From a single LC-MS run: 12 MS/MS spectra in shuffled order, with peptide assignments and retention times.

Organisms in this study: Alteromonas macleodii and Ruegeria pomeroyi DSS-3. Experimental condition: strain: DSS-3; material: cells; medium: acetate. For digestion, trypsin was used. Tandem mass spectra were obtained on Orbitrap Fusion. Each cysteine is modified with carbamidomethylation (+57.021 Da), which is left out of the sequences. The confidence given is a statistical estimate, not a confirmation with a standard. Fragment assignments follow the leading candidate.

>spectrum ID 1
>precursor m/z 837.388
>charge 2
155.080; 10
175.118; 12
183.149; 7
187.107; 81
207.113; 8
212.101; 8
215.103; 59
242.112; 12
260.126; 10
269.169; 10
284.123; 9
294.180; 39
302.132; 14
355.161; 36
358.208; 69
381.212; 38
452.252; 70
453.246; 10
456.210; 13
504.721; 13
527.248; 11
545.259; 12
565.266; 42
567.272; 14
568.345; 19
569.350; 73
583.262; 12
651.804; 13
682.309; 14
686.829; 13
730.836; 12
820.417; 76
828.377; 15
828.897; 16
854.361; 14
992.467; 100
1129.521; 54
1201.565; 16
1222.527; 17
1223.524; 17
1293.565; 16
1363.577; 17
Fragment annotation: y2+ = 294.180, y3+ = 381.212, y4+ = 452.252, y5+ = 567.272, y8+ = 820.417, y10+ = 992.467, y11+ = 1129.521, y11++ = 565.266, y14++ = 686.829, b2+ = 215.103, b3+ = 302.132, b6+ = 545.259, b7+ = 682.309, b9+ = 854.361, b11++ = 504.721, b13+ = 1222.527, b14+ = 1293.565, b3-H2O+ = 284.123, b4-H2O+ = 355.161, b5-H2O+ = 456.210, b6-H2O+ = 527.248, a2+ = 187.107, precursor-H2O++ = 828.377, int. GP = 155.080, b13+ 13C = 1223.524
Ranked matches:
1) DVSATAHGDGPVDASFK	99%
RT: 62.6 min

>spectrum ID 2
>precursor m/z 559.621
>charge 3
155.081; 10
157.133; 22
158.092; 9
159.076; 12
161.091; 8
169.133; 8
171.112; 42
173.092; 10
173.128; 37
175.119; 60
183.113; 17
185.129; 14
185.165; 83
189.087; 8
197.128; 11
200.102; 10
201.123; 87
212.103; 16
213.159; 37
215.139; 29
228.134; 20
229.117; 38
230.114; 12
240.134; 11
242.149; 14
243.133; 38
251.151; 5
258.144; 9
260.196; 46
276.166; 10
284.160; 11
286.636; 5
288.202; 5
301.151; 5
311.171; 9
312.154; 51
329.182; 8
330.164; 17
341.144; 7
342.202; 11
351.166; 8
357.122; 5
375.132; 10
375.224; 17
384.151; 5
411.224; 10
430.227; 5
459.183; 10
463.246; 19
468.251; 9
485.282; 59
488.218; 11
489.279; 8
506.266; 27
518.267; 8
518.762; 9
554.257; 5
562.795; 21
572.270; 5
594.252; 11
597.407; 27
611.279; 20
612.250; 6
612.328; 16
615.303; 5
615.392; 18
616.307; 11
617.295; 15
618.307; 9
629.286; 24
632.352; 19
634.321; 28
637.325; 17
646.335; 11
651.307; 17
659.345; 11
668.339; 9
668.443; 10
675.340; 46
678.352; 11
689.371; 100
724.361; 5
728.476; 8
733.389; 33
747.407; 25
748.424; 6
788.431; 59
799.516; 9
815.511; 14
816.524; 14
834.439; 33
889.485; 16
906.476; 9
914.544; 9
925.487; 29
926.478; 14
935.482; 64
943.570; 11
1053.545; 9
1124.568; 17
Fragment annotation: y2+ = 260.196, y3+ = 375.224, y4+ = 506.266, y5+ = 634.321, y6+ = 747.407, y7+ = 834.439, y8+ = 935.482, y8++ = 468.251, b2+ = 171.112, b3+ = 228.134, b4+ = 329.182, b6+ = 572.270, b7+ = 629.286, y5-H2O+ = 616.307, y5-NH3+ = 617.295, b4-H2O+ = 311.171, b6-H2O+ = 554.257, b7-H2O+ = 611.279, b8-H2O+ = 724.361, int. AGT-H2O = 212.103, int. AGT = 230.114, int. QMD = 375.132, int. TSLQ = 430.227, int. LQMD = 488.218
Ranked matches:
1) VAGTENGITSLQMDIK	99%
RT: 91.4 min

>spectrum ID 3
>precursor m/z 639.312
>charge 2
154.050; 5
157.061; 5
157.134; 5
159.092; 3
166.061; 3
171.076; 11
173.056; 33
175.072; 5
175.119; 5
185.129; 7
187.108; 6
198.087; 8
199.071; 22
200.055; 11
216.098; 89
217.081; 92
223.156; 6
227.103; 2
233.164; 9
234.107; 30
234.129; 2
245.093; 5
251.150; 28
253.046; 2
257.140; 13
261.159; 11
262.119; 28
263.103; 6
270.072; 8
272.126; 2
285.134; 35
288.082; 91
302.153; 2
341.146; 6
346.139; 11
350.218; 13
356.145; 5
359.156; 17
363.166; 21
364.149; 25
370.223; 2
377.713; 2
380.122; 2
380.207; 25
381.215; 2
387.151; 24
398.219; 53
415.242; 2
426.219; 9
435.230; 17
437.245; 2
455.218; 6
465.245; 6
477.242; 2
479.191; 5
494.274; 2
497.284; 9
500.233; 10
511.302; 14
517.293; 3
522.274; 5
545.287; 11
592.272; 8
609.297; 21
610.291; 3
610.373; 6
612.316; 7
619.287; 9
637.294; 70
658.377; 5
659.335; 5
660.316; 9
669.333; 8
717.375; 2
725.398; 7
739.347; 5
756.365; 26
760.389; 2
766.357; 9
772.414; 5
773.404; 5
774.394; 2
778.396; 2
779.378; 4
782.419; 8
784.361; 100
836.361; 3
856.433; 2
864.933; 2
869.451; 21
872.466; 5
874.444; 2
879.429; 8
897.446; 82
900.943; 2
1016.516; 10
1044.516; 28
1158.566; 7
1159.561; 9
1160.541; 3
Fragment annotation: y2+ = 234.107, b2+ = 173.056, b3+ = 288.082, b4+ = 387.151, b5+ = 500.233, b6+ = 637.294, b7+ = 784.361, b8+ = 897.446, b9+ = 1044.516, b10+ = 1158.566, y2-H2O+ = 216.098, y2-NH3+ = 217.081, y3-H2O+ = 363.166, y3-NH3+ = 364.149, y7-NH3+ = 874.444, b3-H2O+ = 270.072, b6-H2O+ = 619.287, b7-H2O+ = 766.357, b8-H2O+ = 879.429, a4+ = 359.156, a6+ = 609.297, a7+ = 756.365, a8+ = 869.451, a9+ = 1016.516, int. LH-CO = 223.156, int. FL-CO = 233.164, int. LH = 251.150, int. HF-CO = 257.140, int. FL = 261.159, int. FN = 262.119, int. GDV = 272.126, int. HF = 285.134, int. VLH = 350.218, int. LHF = 398.219, int. DVLH = 465.245, int. VLHF = 497.284, int. LHFL = 511.302, int. FLFN = 522.274, int. HFLF = 545.287, b10+ 13C = 1159.561
Ranked matches:
1) DGDVLHFLFNT	99%
RT: 133.1 min

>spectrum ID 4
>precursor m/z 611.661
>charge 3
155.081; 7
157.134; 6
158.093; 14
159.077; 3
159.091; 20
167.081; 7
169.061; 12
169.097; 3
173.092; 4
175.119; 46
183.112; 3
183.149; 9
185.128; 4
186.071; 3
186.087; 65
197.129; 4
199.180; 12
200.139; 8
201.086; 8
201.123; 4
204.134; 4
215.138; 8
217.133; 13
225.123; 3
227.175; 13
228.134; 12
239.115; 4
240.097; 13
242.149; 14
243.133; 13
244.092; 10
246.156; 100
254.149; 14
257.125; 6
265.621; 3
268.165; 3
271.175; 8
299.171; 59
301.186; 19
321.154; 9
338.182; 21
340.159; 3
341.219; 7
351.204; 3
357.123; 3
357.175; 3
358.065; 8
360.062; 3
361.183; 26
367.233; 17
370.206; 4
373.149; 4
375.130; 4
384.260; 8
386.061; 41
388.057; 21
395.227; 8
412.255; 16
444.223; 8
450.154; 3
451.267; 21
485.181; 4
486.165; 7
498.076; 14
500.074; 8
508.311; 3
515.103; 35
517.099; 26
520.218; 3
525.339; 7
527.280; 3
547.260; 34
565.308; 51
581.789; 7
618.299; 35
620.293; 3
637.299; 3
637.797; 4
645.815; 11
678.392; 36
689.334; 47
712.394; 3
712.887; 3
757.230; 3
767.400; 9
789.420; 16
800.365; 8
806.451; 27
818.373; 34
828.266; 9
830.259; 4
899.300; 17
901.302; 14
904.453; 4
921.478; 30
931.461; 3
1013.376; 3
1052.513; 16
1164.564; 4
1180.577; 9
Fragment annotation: y1+ = 175.119, y2+ = 338.182, y3+ = 451.267, y4+ = 565.308, y5+ = 678.392, y6+ = 806.451, y7+ = 921.478, y8+ = 1052.513, y9+ = 1180.577, b2+ = 186.087, b3+ = 299.171, b4+ = 412.255, b5+ = 525.339, y2-NH3+ = 321.154, y6-NH3+ = 789.420, y7-NH3+ = 904.453, y9-H2O++ = 581.789, y10-H2O++ = 645.815, b2-NH3+ = 169.061, b4-NH3+ = 395.227, b5-NH3+ = 508.311, a2+ = 158.093, a3+ = 271.175, a4+ = 384.260, int. NLL = 341.219, int. DQL = 357.175, int. LQQ = 370.206, int. QMD = 375.130
Ranked matches:
1) ANLLLQQMDQLNLYR	99%
RT: 124.3 min

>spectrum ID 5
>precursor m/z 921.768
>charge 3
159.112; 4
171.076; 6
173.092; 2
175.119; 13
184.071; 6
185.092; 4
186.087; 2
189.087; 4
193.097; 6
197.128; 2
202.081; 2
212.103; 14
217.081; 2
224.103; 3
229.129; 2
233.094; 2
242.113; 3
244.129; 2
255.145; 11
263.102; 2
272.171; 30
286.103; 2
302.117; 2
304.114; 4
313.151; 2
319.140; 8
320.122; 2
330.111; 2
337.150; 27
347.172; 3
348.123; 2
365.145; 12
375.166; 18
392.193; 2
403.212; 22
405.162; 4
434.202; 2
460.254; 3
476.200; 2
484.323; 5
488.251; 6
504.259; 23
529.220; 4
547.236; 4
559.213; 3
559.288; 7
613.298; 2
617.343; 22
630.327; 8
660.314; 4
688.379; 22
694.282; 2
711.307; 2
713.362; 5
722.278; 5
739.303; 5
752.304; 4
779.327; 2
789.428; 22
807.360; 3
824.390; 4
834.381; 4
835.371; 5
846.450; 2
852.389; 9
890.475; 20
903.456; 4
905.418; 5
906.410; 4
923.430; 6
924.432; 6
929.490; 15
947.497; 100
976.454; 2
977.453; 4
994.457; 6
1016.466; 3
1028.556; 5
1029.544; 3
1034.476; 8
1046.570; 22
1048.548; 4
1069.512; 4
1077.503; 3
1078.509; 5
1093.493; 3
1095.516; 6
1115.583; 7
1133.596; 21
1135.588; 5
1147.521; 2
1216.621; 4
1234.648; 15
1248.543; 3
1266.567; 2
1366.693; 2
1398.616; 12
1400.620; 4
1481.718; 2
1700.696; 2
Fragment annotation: y1+ = 175.119, y2+ = 272.171, y3+ = 403.212, y4+ = 504.259, y5+ = 617.343, y6+ = 688.379, y7+ = 789.428, y8+ = 890.475, y9+ = 947.497, y10+ = 1046.570, y11+ = 1133.596, y12+ = 1234.648, b3+ = 202.081, b4+ = 365.145, b7+ = 739.303, b8+ = 852.389, b9+ = 923.430, b10+ = 994.457, b11+ = 1095.516, b14+ = 1398.616, y2-NH3+ = 255.145, y9-H2O+ = 929.490, y10-H2O+ = 1028.556, y10-NH3+ = 1029.544, y11-H2O+ = 1115.583, b3-H2O+ = 184.071, b6-NH3+ = 559.213, b7-NH3+ = 722.278, b8-H2O+ = 834.381, b9-H2O+ = 905.418, b10-H2O+ = 976.454, b11-H2O+ = 1077.503, b13-NH3+ = 1266.567, b17-NH3+ = 1700.696, a4+ = 337.150, a7+ = 711.307, a8+ = 824.390, int. TS-H2O = 171.076, int. AT = 173.092, int. TS = 189.087, int. PN = 212.103, int. TD = 217.081, int. MT = 233.094, int. AAT = 244.129, int. STD-H2O = 286.103, int. STD = 304.114, int. TDM-H2O = 330.111, int. TDM = 348.123, int. YPN = 375.166, int. TSTD = 405.162, int. PNYL = 488.251, int. PNYLA = 559.288, int. PNYLAA = 630.327, b9+ 13C = 924.432
Ranked matches:
1) GSGYPNYLAATSTDMTSVGTTALTMPR	99%
RT: 118.8 min

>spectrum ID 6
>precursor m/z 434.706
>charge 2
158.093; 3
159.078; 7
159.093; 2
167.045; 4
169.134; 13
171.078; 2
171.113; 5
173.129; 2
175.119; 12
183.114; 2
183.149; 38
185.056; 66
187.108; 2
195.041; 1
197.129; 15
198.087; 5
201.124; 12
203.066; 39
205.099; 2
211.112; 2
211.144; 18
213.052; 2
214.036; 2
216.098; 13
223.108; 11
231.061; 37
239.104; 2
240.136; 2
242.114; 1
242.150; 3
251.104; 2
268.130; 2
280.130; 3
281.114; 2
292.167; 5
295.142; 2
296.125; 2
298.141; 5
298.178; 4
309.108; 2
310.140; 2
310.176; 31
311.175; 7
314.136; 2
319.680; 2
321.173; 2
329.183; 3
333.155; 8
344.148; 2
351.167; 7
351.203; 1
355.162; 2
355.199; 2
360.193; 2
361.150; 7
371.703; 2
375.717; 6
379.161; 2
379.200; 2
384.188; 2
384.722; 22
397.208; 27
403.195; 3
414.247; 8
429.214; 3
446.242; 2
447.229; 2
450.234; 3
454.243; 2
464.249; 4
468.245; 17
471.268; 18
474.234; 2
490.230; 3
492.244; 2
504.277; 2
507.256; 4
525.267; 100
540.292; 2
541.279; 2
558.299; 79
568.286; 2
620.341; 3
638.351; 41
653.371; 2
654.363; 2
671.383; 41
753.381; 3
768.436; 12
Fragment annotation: y2+ = 310.176, y3+ = 397.208, y4+ = 468.245, y5+ = 525.267, y6+ = 638.351, y6++ = 319.680, y7+ = 753.381, b2+ = 231.061, b3+ = 344.148, y2-H2O+ = 292.167, y3-H2O+ = 379.200, y4-H2O+ = 450.234, y5-H2O+ = 507.256, y6-H2O+ = 620.341, b2-H2O+ = 213.052, a2+ = 203.066, int. GAS-H2O = 198.087, int. GAS = 216.098, int. LGA = 242.150, int. LGAS = 329.183, int. GASY = 379.161
Ranked matches:
1) DDLGASYK	99%
Likely also present: VPLSGPAAR, charge 2, m/z 434.26; its peaks: y1+ = 175.119, b2+ = 197.129, y4+ = 414.247, y5+ = 471.268, y6+ = 558.299, y7+ = 671.383, y8+ = 768.436
RT: 43.5 min

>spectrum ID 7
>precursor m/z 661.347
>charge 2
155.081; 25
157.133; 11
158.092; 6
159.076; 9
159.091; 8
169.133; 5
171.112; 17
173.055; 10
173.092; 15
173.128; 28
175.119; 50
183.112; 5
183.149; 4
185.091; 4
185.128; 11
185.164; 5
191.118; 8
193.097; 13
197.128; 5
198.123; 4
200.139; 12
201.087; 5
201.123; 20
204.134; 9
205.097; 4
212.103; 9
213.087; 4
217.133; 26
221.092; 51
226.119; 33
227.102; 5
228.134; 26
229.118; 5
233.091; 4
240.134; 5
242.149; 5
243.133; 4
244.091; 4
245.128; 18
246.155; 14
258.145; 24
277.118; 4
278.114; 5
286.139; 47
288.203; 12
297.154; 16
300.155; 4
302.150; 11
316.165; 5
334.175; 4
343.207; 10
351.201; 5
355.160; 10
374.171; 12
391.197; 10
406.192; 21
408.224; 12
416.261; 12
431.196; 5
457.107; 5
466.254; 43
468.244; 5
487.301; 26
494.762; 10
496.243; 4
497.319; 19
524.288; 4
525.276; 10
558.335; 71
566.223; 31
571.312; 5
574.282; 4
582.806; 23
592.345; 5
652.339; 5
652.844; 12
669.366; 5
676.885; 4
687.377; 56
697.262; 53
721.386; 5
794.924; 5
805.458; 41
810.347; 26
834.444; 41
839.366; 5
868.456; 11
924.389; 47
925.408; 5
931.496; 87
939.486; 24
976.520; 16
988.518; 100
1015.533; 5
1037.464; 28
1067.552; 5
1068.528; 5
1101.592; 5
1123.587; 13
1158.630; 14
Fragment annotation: y1+ = 175.119, y2+ = 288.203, y3+ = 416.261, y4+ = 487.301, y5+ = 558.335, y6+ = 687.377, y7+ = 834.444, y8+ = 931.496, y8++ = 466.254, y9+ = 988.518, y9++ = 494.762, y10+ = 1101.592, y11+ = 1158.630, b2+ = 221.092, b3+ = 334.175, b4+ = 391.197, y1-NH3+ = 158.092, y6-H2O+ = 669.366, b3-H2O+ = 316.165, a2+ = 193.097, precursor-H2O++ = 652.339, int. GLG = 228.134, int. GPF = 302.150, int. PFE = 374.171
Ranked matches:
1) YGLGPFEAAQLR	99%
RT: 101.2 min

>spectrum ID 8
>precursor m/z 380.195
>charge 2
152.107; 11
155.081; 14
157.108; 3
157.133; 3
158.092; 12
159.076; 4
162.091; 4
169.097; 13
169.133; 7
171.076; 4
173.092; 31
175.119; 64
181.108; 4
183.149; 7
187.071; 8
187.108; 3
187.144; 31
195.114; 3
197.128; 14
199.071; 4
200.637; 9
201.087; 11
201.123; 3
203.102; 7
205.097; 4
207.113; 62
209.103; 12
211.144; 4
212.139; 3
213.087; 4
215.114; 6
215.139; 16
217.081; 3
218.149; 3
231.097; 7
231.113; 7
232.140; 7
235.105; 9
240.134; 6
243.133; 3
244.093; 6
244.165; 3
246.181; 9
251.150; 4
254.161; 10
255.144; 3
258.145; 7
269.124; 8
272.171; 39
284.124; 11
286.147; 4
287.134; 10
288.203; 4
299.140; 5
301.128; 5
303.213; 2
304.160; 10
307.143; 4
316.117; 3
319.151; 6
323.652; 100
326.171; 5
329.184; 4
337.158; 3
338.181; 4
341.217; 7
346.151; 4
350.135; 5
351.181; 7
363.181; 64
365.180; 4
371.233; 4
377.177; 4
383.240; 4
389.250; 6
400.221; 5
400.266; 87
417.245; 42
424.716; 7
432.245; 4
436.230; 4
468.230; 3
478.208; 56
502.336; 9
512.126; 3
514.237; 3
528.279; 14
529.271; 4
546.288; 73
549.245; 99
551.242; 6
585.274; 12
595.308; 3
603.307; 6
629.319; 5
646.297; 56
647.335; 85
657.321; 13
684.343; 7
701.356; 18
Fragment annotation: y1+ = 175.119, y2+ = 232.140, y3+ = 363.181, y4+ = 478.208, y5+ = 549.245, y6+ = 646.297, y6++ = 323.652, b2+ = 211.144, b6+ = 585.274, y1-H2O+ = 157.108, y1-NH3+ = 158.092, y2-NH3+ = 215.114, y3-NH3+ = 346.151, y4-NH3++ = 231.097, a2+ = 183.149, int. PAD = 284.124
Ranked matches:
1) IPADMGR	99%
RT: 40.2 min

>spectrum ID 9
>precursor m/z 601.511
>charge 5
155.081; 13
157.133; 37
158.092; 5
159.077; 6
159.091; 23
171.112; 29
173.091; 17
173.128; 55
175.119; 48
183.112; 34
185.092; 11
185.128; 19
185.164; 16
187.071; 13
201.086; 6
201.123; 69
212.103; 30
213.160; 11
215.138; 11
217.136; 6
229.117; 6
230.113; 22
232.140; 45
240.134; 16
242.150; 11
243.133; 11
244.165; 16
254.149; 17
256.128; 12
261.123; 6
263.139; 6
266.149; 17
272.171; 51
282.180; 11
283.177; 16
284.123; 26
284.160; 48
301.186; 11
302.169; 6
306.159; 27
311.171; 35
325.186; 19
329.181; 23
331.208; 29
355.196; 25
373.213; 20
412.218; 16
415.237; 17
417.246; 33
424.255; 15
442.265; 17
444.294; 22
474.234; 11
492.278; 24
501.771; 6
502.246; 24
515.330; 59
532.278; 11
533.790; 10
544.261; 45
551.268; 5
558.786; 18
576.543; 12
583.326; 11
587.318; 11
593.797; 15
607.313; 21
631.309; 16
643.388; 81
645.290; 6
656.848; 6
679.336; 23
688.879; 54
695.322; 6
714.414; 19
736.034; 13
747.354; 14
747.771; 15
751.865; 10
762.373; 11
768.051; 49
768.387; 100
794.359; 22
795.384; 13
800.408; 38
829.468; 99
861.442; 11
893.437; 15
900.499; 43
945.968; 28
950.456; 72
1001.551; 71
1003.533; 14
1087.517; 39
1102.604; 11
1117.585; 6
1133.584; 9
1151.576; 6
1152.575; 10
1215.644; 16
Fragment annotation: y1+ = 175.119, y3+ = 417.246, y4+ = 532.278, y5+ = 679.336, y6+ = 794.359, y7+ = 893.437, y8+ = 950.456, y9+ = 1087.517, y9++ = 544.261, y10++ = 593.797, y16++ = 945.968, y20++ = 1151.576, y20+++ = 768.051, y21+++ = 800.408, b2+ = 171.112, b3+ = 242.150, b5+ = 442.265, y1-NH3+ = 158.092, b4-H2O+ = 325.186, b5-H2O+ = 424.255, b6-H2O+ = 587.318, int. GAT-H2O = 212.103, int. GAT = 230.113, int. PGE = 284.123, int. GATV = 329.181, int. EKP = 355.196, int. PGEK = 412.218, y20+++ 13C = 768.387
Ranked matches:
1) IGATVYPPGEKPHDIEIVHGVDFDLER	99%
Likely also present: VTTAWQALVGR, charge 2, m/z 601.34; its peaks: b2+ = 201.123, y2+ = 232.140, b3+ = 302.169, y3+ = 331.208, y4+ = 444.294, y5+ = 515.330, y6+ = 643.388, y7+ = 829.468, y8+ = 900.499, y9+ = 1001.551, y10+ = 1102.604
RT: 99.4 min

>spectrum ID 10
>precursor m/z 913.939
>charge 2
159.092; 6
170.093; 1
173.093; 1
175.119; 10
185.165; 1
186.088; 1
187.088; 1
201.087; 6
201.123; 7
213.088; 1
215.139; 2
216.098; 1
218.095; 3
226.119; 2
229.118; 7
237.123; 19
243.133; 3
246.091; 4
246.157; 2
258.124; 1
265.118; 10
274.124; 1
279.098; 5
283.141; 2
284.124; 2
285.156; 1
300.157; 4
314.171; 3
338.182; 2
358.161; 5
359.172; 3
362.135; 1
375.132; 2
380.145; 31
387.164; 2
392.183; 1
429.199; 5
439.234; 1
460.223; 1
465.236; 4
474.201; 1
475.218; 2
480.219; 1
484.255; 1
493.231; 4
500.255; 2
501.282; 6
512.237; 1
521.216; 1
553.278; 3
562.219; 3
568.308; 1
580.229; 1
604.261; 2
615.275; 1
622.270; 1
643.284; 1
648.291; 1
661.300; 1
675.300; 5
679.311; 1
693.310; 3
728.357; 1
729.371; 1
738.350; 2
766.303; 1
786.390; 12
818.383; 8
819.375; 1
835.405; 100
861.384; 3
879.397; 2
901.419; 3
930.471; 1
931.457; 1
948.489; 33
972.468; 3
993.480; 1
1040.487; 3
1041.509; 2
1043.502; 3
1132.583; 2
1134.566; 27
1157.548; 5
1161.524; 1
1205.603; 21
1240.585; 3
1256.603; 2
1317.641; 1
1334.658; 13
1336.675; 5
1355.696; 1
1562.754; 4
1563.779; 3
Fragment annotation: y1+ = 175.119, y2+ = 338.182, y3+ = 439.234, y4+ = 553.278, y6+ = 738.350, y7+ = 835.405, y8+ = 948.489, y9+ = 1134.566, y10+ = 1205.603, y11+ = 1334.658, y13+ = 1562.754, b2+ = 265.118, b3+ = 380.145, b4+ = 493.231, b5+ = 622.270, b6+ = 693.310, b7+ = 879.397, y7-NH3+ = 818.383, y8-H2O+ = 930.471, y8-NH3+ = 931.457, b3-H2O+ = 362.135, b4-H2O+ = 475.218, b5-H2O+ = 604.261, b6-H2O+ = 675.300, b7-H2O+ = 861.384, b11-H2O+ = 1256.603, a2+ = 237.123, a4+ = 465.236, int. EA-CO = 173.093, int. GQ = 186.088, int. EA = 201.087, int. DI-CO = 201.123, int. IE-CO = 215.139, int. NT = 216.098, int. DI = 229.118, int. IE = 243.133, int. AW = 258.124, int. YD = 279.098, int. PGQ = 283.141, int. IEA = 314.171, int. DIE = 358.161, int. EAW = 387.164, int. YDI = 392.183, int. DIEA = 429.199, imm W = 159.092
Ranked matches:
1) TYDIEAWLPGQNTYR	99%
RT: 114.6 min

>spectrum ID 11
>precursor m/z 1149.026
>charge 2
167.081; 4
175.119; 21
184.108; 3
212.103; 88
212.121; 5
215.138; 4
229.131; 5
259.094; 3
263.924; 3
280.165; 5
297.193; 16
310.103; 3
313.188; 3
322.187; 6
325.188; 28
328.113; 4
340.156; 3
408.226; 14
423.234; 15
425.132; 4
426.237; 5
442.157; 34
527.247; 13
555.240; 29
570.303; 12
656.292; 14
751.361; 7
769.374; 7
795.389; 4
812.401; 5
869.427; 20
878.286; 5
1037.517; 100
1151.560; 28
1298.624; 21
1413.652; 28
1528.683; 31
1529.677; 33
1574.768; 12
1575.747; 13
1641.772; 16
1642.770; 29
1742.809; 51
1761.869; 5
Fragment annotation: y1+ = 175.119, y2+ = 322.187, y3+ = 423.234, y4+ = 570.303, y6+ = 812.401, y7+ = 869.427, y9+ = 1037.517, y10+ = 1151.560, y11+ = 1298.624, y12+ = 1413.652, y13+ = 1528.683, y14+ = 1641.772, y15+ = 1742.809, b3+ = 328.113, b4+ = 442.157, b5+ = 555.240, b6+ = 656.292, b7+ = 769.374, b3-H2O+ = 310.103, b4-NH3+ = 425.132, b7-H2O+ = 751.361, a5+ = 527.247, int. PN-CO = 184.108, int. PN = 212.103, int. IT = 215.138, int. PNI = 325.188, int. PNIT = 426.237, y13+ 13C = 1529.677, y14+ 13C = 1642.770
Ranked matches:
1) DDPNITLDDFNPAGNQFTFR	99%
RT: 119.5 min

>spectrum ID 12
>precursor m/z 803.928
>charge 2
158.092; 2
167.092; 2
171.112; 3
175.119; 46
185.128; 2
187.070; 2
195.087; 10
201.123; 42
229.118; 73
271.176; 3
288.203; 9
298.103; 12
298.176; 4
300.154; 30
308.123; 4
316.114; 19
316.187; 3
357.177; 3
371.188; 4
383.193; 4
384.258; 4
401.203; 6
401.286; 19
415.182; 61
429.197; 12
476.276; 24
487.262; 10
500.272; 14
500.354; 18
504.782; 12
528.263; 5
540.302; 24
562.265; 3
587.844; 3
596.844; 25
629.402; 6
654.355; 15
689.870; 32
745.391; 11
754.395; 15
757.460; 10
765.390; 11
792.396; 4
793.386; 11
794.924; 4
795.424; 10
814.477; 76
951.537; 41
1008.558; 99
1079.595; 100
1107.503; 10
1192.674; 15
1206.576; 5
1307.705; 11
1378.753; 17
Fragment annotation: y1+ = 175.119, y2+ = 288.203, y3+ = 401.286, y4+ = 500.354, y5+ = 629.402, y6+ = 757.460, y7+ = 814.477, y8+ = 951.537, y8++ = 476.276, y9+ = 1008.558, y9++ = 504.782, y10+ = 1079.595, y10++ = 540.302, y11+ = 1192.674, y11++ = 596.844, y12+ = 1307.705, y12++ = 654.355, y13+ = 1378.753, y13++ = 689.870, y14++ = 754.395, b2+ = 229.118, b3+ = 300.154, b4+ = 415.182, b5+ = 528.263, b8+ = 793.386, b11+ = 1107.503, b12+ = 1206.576, y1-NH3+ = 158.092, y2-NH3+ = 271.176, y3-NH3+ = 384.258, y11-H2O++ = 587.844, y14-H2O++ = 745.391, a2+ = 201.123, a5+ = 500.272, a8+ = 765.390, precursor-H2O++ = 794.924, precursor-NH3++ = 795.424, int. GH-CO = 167.092, int. IA = 185.128, int. AD = 187.070, int. GH = 195.087, int. EAD-H2O = 298.103, int. EAD = 316.114, int. QEV = 357.177, int. EADI = 429.197
Ranked matches:
1) VEADIAGHGQEVLIR	99%
RT: 72.8 min